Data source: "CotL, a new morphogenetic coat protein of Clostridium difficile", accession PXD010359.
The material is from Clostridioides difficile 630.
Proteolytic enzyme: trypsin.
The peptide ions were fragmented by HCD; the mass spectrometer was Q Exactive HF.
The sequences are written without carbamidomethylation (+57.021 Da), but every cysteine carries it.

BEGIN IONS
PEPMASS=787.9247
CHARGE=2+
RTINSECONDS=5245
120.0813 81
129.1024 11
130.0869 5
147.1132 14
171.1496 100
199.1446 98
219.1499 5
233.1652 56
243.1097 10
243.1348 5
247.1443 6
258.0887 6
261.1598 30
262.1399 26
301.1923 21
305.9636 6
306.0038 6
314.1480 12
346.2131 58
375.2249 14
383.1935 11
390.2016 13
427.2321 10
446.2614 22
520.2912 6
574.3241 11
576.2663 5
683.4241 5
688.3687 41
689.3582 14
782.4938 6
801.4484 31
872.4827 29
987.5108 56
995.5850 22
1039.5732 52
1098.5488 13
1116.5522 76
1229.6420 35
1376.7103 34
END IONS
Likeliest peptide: VVFLEDALNQAIDK (confident)
PTMs: none; Calculated monoisotopic mass: 1573.8352 Da; Cleavages seen: 12 of 13; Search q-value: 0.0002; From protein: Arginine--tRNA ligase (argS, Q189Q7); Residues the ladder does not order: none
Fragment annotation: y1+ = 147.1132, y2+ = 262.1399, y3+ = 375.2249, y4+ = 446.2614, y5+ = 574.3241, y6+ = 688.3687, y7+ = 801.4484, y8+ = 872.4827, y9+ = 987.5108, y10+ = 1116.5522, y11+ = 1229.6420, y12+ = 1376.7103, b2+ = 199.1446, b3+ = 346.2131, y1-H2O+ = 129.1024, y1-NH3+ = 130.0869, y10-H2O+ = 1098.5488, a2+ = 171.1496, internal VF-CO = 219.1499, internal FL-CO = 233.1652, internal NQ = 243.1097, internal LE = 243.1348, internal VF = 247.1443, internal FL = 261.1598, internal NQA = 314.1480, internal FLE = 390.2016, internal ALNQ = 427.2321, imm. F = 120.0813